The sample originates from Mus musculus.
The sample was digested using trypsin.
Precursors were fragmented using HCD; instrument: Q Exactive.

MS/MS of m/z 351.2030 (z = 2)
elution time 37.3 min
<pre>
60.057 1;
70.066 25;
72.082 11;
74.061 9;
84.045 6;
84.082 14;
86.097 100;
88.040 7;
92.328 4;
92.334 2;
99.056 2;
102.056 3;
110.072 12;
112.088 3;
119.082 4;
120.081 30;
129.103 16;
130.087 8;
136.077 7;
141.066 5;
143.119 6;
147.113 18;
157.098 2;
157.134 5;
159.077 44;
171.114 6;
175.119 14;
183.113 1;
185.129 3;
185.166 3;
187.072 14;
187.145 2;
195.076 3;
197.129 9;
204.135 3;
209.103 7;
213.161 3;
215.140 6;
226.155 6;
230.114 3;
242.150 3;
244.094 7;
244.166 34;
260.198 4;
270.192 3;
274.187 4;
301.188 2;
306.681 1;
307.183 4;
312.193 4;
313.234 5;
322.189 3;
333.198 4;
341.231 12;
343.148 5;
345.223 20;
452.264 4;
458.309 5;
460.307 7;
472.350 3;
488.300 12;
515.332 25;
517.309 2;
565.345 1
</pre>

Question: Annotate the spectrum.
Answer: 175.119 = y1 +R, 274.187 = y2 +V, 345.223 = y3 +A, 458.309 = y4 +L, 515.332 = y5 +G, 187.072 = b2 +DA, 244.094 = b3 +G, 88.040 = a1, 159.077 = a2, 143.119 = int. GL-CO, 157.134 = int. LA-CO, 171.114 = int. GL, 185.129 = int. LA, 242.150 = int. AGL, 72.082 = immonium V, 86.097 = immonium L/I, 112.088 = immonium R-NH3

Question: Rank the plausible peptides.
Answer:
  DAGLAVR | 95%
Probable co-eluting peptide: RLAFIAHPK (3+, m/z 351.55): 147.113 = y1, 244.166 = y2, 270.192 = b2, 341.231 = b3, 452.264 = y4, 488.300 = b4, 565.345 = y5